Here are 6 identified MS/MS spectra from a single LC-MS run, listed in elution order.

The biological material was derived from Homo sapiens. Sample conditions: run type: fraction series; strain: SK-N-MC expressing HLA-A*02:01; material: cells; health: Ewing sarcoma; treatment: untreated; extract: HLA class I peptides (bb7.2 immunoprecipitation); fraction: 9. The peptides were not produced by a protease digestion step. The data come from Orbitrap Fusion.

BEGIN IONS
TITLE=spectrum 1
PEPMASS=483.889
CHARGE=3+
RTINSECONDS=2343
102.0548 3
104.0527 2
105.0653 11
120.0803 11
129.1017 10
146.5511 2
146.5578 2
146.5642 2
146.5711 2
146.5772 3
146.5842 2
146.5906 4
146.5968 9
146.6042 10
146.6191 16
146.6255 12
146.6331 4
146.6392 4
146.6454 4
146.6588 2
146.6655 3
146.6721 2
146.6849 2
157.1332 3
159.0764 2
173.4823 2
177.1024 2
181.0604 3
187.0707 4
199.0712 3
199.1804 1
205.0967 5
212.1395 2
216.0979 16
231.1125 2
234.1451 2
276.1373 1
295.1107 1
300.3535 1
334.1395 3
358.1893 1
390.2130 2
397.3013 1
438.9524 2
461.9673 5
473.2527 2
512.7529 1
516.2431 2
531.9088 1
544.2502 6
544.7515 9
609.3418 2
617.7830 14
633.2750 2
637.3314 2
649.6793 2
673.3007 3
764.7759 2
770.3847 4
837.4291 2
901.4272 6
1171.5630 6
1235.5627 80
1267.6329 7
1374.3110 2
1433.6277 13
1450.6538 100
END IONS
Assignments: 234.1451 y2 +KS, 770.3847 y7, 901.4272 y8 +M, 544.2502 y10 2+ +GE, 617.7830 y11 2+ +F, 216.0979 b2 +SQ, 837.4291 y8-CH4SO, 673.3007 y12-NH3 2+, 199.0712 b2-NH3, 102.0548 E immonium, 104.0527 M immonium, 120.0803 F immonium
Interpretation: SQFGEMGGKFM(+15.99)KS 85%
Formula: C62H96N16O20S2
Order not fixed by the main ion series: S1-Q2, G4-E5, G7-M11, K12-S13

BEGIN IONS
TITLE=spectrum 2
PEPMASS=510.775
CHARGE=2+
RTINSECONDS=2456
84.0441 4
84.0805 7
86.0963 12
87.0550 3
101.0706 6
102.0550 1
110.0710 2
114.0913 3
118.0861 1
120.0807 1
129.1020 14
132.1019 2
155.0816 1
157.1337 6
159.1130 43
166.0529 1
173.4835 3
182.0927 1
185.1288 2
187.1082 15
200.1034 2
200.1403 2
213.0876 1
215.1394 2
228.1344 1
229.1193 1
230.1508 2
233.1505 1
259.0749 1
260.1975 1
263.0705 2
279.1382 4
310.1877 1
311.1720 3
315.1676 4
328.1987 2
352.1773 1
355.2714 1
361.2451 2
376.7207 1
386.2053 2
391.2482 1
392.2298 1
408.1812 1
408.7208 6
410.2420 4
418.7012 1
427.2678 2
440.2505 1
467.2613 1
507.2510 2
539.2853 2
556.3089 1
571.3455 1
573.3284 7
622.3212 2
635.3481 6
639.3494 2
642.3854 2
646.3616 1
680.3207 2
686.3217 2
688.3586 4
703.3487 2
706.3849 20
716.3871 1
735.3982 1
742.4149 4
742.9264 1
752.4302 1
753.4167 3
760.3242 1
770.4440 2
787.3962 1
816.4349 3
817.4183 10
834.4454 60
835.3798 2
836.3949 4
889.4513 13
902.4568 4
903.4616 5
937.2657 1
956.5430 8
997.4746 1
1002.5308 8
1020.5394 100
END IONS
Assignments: 132.1019 y1 +L, 279.1382 y2 +M(+15.99), 408.1812 y3 +E, 507.2510 y4 +V, 635.3481 y5 +K, 706.3849 y6 +A, 834.4454 y7 +Q, 467.2613 y8 2+ +V, 187.1082 b2 +SV, 315.1676 b3 +Q, 386.2053 b4 +A, 742.4149 b7 +KVE, 889.4513 b8 +M(+15.99), 114.0913 y1-H2O, 215.1394 y2-CH4SO, 571.3455 y5-CH4SO, 642.3854 y6-CH4SO, 770.4440 y7-CH4SO, 816.4349 y7-H2O, 817.4183 y7-NH3, 408.7208 y7-H2O 2+, 159.1130 a2, 1020.5394 precursor, 200.1034 QA internal, 200.1403 AK internal, 228.1344 VQ internal, 229.1193 VE internal, 328.1987 QAK internal, 427.2678 VQAK internal, 84.0441 E-H2O immonium, 84.0805 K-NH3 immonium, 86.0963 L/I immonium, 101.0706 Q immonium, 102.0550 E immonium
Interpretation: SVQAKVEM(+15.99)L 99%
Formula: C43H77N11O15S
Order not fixed by the main ion series: none

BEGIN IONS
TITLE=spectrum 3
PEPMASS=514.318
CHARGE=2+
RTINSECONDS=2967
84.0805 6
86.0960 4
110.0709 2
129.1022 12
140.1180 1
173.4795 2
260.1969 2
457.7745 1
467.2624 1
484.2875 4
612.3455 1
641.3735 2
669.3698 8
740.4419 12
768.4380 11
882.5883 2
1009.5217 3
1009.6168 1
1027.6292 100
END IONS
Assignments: 260.1969 y2 +KL, 484.2875 b4, 612.3455 b6 +AG, 669.3698 b7 +G, 768.4380 b8 +V, 467.2624 b4-NH3, 641.3735 a7, 740.4419 a8, 1027.6292 precursor, 84.0805 K-NH3 immonium, 86.0960 L/I immonium
Interpretation: RLVDAGGVKL 90%
Formula: C45H82N14O13
Order not fixed by the main ion series: R1-D4, A5-G6, K9-L10

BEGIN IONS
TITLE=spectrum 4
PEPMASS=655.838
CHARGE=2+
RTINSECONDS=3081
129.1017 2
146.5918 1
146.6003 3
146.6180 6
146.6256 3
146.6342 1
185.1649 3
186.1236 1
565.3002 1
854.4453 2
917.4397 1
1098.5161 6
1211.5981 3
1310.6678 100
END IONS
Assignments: 854.4453 y7, 1098.5161 y9 +DE, 1211.5981 y10 +L, 565.3002 b10 2+, 185.1649 a2, 1310.6678 precursor
Interpretation: VLDEGKMKLDY 90%
Formula: C58H95N13O19S
Order not fixed by the main ion series: D3-E4, G5-D10

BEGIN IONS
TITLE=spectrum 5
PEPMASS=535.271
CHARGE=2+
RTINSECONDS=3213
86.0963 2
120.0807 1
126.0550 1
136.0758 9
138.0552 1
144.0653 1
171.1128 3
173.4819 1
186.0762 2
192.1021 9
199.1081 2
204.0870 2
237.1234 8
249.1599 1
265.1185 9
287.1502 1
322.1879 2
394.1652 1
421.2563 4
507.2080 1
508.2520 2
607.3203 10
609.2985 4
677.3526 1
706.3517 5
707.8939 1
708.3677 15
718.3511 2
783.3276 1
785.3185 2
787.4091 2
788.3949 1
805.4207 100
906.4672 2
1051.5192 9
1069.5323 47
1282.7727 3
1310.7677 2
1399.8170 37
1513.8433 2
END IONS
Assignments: 421.2563 y3 +FRV, 607.3203 y5 +GE, 708.3677 y6 +T, 805.4207 y7 +P, 906.4672 y8 +T, 265.1185 b2 +YT, 787.4091 y7-H2O, 788.3949 y7-NH3, 237.1234 a2, 1069.5323 precursor, 171.1128 TP-CO internal, 199.1081 TP internal, 120.0807 F immonium, 136.0758 Y immonium
Interpretation: YTPTGEFRV 99%
Formula: C49H72N12O15
Order not fixed by the main ion series: G5-E6, F7-V9

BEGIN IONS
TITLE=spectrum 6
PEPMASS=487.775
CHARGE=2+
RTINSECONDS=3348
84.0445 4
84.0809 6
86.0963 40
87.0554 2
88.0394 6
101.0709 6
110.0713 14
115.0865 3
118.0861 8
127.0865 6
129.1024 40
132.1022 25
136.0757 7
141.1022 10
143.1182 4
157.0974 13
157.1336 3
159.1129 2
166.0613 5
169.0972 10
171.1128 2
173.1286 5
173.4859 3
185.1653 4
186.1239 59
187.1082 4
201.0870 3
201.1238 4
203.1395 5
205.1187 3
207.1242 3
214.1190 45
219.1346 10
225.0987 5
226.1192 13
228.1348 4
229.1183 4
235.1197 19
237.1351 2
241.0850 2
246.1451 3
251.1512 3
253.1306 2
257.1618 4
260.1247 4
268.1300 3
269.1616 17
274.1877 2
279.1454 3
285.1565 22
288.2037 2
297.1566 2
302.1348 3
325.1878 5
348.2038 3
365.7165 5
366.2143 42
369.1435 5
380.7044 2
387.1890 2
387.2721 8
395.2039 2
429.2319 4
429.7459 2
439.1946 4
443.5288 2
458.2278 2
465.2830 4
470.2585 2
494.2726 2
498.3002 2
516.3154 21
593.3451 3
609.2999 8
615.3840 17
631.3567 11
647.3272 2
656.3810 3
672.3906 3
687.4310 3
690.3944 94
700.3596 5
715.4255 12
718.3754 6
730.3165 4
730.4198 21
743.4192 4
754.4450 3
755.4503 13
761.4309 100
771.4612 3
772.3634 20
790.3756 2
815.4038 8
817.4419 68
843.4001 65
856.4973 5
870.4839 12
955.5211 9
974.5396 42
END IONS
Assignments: 132.1022 y1 +L, 269.1616 y2 +H, 366.2143 y3 +P, 465.2830 y4 +V, 593.3451 y5 +Q, 690.3944 y6 +P, 761.4309 y7 +A, 214.1190 b2 +NV, 285.1565 b3 +A, 251.1512 y2-H2O, 348.2038 y3-H2O, 268.1300 b3-NH3, 87.0554 a1, 186.1239 a2, 257.1618 a3, 974.5396 precursor, 141.1022 AP-CO internal, 143.1182 VA-CO internal, 169.0972 AP internal, 171.1128 VA internal, 207.1242 PH-CO internal, 226.1192 PQ internal, 228.1348 QV internal, 235.1197 PH internal, 297.1566 APQ internal, 325.1878 PQV internal, 84.0445 Q-NH3 immonium, 86.0963 L/I immonium, 101.0709 Q immonium, 110.0713 H immonium
Interpretation: NVAPQVPHL 99%
Formula: C44H71N13O12
Order not fixed by the main ion series: N1-V2
Another precursor seems to contribute: GVSDVELRV, charge 2, m/z 487.27; its peaks: 118.0861 y1, 157.0974 b2, 274.1877 y2, 387.2721 y3, 458.2278 b5, 516.3154 y4, 615.3840 y5, 817.4419 y7